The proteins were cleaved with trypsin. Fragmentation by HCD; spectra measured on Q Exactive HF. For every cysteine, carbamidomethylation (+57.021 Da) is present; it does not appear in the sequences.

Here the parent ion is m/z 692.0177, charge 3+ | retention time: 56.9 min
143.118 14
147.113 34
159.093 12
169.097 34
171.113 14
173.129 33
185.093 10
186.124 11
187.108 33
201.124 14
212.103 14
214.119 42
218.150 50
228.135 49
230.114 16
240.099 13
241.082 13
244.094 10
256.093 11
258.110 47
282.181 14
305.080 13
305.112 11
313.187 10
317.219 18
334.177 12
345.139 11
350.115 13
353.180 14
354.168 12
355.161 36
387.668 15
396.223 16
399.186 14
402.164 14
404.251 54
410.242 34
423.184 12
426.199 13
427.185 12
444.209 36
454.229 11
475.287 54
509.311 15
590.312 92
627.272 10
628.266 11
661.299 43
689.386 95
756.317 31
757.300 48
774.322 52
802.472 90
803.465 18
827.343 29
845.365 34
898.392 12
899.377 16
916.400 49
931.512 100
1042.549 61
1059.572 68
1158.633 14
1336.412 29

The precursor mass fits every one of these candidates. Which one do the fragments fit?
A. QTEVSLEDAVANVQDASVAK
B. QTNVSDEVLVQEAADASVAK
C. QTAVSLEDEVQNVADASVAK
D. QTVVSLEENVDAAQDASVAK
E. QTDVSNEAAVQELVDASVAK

Option E.

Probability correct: 99%
Ion assignments: 147.113 is y1, 218.150 is y2, 317.219 is y3, 404.251 is y4, 475.287 is y5, 590.312 is y6, 689.386 is y7, 802.472 is y8, 931.512 is y9, 1059.572 is y10, 1158.633 is y11, 230.114 is b2, 345.139 is b3, 444.209 is b4, 774.322 is b7, 845.365 is b8, 916.400 is b9, 201.124 is y2-NH3, 1042.549 is y10-NH3, 212.103 is b2-H2O, 426.199 is b4-H2O, 427.185 is b4-NH3, 627.272 is b6-H2O, 628.266 is b6-NH3, 756.317 is b7-H2O, 757.300 is b7-NH3, 898.392 is b9-H2O, 899.377 is b9-NH3, 143.118 is AV-CO internal, 169.097 is VS-H2O internal, 171.113 is AV internal, 187.108 is VS internal, 228.135 is VQ internal, 240.099 is QE-H2O internal, 244.094 is NE internal, 258.110 is QE internal, 402.164 is SNEA internal